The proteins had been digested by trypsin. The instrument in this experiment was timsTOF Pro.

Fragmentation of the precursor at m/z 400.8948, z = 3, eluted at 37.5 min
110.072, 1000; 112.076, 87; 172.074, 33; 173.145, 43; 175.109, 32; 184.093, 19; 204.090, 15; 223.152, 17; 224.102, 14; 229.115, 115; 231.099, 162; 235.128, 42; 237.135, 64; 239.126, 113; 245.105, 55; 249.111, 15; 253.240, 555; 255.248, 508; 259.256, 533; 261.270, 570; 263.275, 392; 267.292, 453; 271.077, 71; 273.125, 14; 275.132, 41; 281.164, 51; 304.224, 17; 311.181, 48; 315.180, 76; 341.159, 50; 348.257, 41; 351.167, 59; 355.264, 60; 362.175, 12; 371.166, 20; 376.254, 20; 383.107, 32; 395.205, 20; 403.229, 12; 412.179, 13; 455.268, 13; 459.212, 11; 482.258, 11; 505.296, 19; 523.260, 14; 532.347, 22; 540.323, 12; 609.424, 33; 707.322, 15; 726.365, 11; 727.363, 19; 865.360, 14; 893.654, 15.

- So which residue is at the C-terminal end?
  Residue: arginine (R).

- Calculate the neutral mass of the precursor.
  1199.663 Da = 3 × (m/z − 1.00728).

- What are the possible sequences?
  [TMTpro]-AVGEHIDR
Certainty: 85%

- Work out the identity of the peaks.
  110.072 is immonium H, 348.257 is a1, 376.254 is b1, 403.229 is y3, 523.260 is y4-NH3, 532.347 is b3, 726.365 is y6

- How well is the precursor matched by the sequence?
  Theory gives m/z 400.8934; the error is then +3.5 ppm.

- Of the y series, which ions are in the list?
  y3 and y6.